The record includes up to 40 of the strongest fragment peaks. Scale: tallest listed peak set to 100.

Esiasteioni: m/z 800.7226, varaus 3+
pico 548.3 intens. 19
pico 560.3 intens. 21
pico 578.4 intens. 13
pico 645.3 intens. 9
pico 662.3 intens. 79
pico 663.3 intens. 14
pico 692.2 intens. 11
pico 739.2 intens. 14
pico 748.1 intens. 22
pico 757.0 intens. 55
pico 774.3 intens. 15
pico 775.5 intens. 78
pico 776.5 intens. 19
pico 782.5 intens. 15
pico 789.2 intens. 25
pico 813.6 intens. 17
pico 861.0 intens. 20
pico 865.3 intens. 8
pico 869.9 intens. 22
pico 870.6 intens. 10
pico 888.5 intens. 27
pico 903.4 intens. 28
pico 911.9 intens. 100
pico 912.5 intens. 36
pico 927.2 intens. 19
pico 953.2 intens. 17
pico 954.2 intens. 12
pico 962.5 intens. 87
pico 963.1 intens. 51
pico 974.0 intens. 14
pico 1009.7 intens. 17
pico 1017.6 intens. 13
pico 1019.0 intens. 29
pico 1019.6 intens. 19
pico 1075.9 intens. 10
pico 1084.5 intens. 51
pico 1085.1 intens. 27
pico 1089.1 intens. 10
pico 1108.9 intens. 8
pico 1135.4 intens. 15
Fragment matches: 911.9 -> y15++, 962.5 -> y16++, 662.3 -> y5, 775.5 -> y6, 757.0 -> b13++, 1084.5 -> y18++, 1019.0 -> y17++, 903.4 -> b8, 888.5 -> y7, 869.9 -> b15++, 560.3 -> b5-H2O, 861.0 -> b15-H2O++, 776.5 -> y6 M+1, 927.2 -> b16++, 548.3 -> y4, 813.6 -> b14++, 1135.4 -> y19++, 663.3 -> y5 M+1, 578.4 -> b5, 1017.6 -> y8, 692.2 -> b12++, 645.3 -> y5-NH3, 1108.9 -> b19++
Peptide: MTMITPIDK[Label:13C(6)15N(2)]NDDELLNSFER[Label:13C(6)15N(4)]
Certainty: 0.99
Runners-up: none found
PTMs: a heavy SILAC label on K9 and a heavy SILAC label on R20 | Elemental formula: C89[13C]12H164N20[15N]6O36S2 | Monoisotopic mass: 2399.1468 Da | Mass error: -0.3 ppm | Matched intensity: 70% | Measured neutral mass: 2399.146 Da | Residues the ladder does not order: P6-D8, K9-D12, S17-E19

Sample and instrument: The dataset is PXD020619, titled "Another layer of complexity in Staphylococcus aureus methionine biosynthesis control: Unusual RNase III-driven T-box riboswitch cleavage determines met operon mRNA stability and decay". The origin of the sample is Staphylococcus aureus subsp. aureus str. Newman. The sample: strain: Newman; material: cells; medium: chemically defined medium without methionine; treatment: methionine addition after methionine deprivation; dose: 10 mM methionine. Digestion was done with trypsin. Low-resolution MS/MS; allow 0.5 m/z on fragment masses.